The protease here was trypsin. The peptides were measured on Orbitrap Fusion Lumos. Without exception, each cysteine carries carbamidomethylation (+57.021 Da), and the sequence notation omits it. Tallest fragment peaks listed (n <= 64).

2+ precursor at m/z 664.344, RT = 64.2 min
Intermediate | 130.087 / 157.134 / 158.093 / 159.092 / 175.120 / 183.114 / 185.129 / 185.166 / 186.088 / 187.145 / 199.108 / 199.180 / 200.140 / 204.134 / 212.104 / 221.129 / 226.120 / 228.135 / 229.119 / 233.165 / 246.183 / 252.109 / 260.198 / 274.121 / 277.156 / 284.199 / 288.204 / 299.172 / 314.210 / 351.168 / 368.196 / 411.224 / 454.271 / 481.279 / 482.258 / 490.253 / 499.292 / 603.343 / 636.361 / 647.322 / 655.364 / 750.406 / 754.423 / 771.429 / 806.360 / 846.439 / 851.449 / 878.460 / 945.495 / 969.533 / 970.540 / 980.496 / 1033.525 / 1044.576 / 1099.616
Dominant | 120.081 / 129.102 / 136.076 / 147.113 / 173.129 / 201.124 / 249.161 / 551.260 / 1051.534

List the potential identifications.
YIAETFLEDVK 99%

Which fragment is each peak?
{"y1": 147.11, "y2": 246.18, "y4": 490.25, "y6": 750.41, "y7": 851.45, "y8": 980.50, "y9": 1051.53, "b2": 277.16, "y1-H2O": 129.10, "y1-NH3": 130.09, "y9-H2O": 1033.53, "a2": 249.16, "imm(F)": 120.08, "imm(Y)": 136.08}

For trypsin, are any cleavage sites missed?
None were missed.